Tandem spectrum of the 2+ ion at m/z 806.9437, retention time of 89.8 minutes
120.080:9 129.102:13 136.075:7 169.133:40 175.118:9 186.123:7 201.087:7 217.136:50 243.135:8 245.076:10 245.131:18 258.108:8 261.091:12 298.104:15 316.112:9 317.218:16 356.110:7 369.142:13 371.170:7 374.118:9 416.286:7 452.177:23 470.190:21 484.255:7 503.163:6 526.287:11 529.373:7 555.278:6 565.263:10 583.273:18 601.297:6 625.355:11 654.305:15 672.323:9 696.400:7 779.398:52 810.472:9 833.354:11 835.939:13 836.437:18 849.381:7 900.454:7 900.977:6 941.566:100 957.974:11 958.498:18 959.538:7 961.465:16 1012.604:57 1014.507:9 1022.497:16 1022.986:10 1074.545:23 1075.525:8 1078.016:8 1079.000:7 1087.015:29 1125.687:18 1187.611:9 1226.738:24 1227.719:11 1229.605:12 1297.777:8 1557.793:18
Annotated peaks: 317.218 is y3 +GKI | 416.286 is y4 +V | 529.373 is y5 +L | 941.566 is y9 | 1012.604 is y10 +A | 1125.687 is y11 +L | 1226.738 is y12 +T | 1297.777 is y13 +A | 316.112 is b3 +EGE | 672.323 is b7 | 298.104 is b3-H2O | 369.142 is b4-H2O | 470.190 is b5-H2O | 583.273 is b6-H2O | 654.305 is b7-H2O | 258.108 is internal GEA | 526.287 is internal PSIDL | 625.355 is internal PSIDLV
Ranked matches:
1) EGEATLAPSIDLVGKI, 0.99
Mods: none | Mass error: +0.6 ppm | Matched intensity: 37%

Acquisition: Digest: trypsin. MS2 spectra: HCD, acquired on LTQ Orbitrap.